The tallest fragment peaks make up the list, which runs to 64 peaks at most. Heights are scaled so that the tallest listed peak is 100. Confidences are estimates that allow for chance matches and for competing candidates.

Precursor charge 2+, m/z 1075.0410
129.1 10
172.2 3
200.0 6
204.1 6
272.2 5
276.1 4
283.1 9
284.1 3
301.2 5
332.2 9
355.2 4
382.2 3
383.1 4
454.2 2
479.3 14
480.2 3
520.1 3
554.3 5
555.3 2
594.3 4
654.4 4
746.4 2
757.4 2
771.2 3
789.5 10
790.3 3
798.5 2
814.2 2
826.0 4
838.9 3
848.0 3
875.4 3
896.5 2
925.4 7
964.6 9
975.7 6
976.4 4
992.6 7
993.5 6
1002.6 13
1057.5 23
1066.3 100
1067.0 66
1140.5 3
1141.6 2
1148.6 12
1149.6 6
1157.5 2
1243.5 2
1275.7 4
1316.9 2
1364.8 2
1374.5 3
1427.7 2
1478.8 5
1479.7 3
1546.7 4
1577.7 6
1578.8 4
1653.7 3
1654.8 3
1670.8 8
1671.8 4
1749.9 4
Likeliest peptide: QATVGDVNTDRPGMLDFKGK
Probability: 0.99
Chemical formula: C91H149N27O31S | Mass error: +1.9 ppm | Intensity explained: 74% | Cleavages seen: 12 of 19 | Precursor neutral mass: 2148.067 Da | Residues whose order the peaks leave open: Q1-A2, G5-D6, T9-D10, P12-L15, G19-K20
Peak annotations:
y2	204.1
y3	332.2
y4	479.3
y5	594.3
y9	992.6
y10	1148.6
y12	1364.8
y13	1478.8
y14	1577.7
y14 2+	789.5
y16	1749.9
y16 2+	875.4
b2	200.0
b3	301.2
b11	1157.5
b16	1670.8
y1-H2O	129.1
b3-H2O	283.1
b4-H2O	382.2
b4-NH3	383.1
b6-H2O	554.3
b7-NH3	654.4
b11-NH3	1140.5
b16-NH3	1653.7
b18-H2O 2+	964.6
a2	172.2
a8	757.4
precursor-H2O 2+	1066.3
precursor-NH3 2+	1067.0
y4 M+1	480.2
b11-NH3 M+1	1141.6
y10 M+1	1149.6
y13 M+1	1479.7
y14 M+1	1578.8
b16-NH3 M+1	1654.8
b16 M+1	1671.8

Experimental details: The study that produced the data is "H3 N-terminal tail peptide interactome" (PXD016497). Sample from Xenopus laevis. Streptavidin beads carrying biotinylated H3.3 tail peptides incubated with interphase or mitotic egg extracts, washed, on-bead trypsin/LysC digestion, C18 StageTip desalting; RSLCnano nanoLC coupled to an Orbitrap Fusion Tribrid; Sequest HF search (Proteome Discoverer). Sample conditions: material: egg extract; extract: biotinylated H3.3 N-terminal tail peptide pull-down, streptavidin beads. For digestion, trypsin was used. Method used for fragmentation: HCD. Fragment masses are of low resolution, good to about 0.5 m/z.